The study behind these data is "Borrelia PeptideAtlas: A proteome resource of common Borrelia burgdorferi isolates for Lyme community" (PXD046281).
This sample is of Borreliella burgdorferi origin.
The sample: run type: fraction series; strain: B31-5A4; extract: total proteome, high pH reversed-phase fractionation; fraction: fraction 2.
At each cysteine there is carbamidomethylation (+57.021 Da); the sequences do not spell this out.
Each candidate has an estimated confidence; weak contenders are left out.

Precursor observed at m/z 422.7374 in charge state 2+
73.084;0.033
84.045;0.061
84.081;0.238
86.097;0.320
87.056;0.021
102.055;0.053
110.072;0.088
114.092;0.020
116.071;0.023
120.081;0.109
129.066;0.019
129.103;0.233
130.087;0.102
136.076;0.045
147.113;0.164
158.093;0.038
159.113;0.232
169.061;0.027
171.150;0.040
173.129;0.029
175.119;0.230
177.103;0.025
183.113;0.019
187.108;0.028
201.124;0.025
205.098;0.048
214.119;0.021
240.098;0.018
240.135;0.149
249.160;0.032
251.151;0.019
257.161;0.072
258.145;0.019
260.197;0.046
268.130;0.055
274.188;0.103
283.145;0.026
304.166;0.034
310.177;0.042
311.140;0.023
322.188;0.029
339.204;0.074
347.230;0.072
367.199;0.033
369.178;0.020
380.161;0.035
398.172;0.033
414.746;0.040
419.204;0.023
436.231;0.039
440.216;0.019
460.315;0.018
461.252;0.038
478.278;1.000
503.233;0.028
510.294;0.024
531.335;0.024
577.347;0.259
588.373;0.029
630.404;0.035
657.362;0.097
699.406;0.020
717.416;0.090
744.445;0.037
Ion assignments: 175.119 = y1 | 274.188 = y2 | 478.278 = y4 | 577.347 = y5 | 169.061 = b2 | 268.130 = b3 | 367.199 = b4 | 158.093 = y1-NH3 | 257.161 = y2-NH3 | 461.252 = y4-NH3 | 84.045 = a1 | 240.135 = a3 | 339.204 = a4 | 177.103 = internal GF-CO | 205.098 = internal GF | 304.166 = internal VGF | 102.055 = Imm-E | 120.081 = Imm-F
Assignment: (pyro)-EGVVGFVR [firm]
Explained intensity: 48%
Neutral mass: 843.460 Da
Stretches of unproven order: E1-G2, G5-F6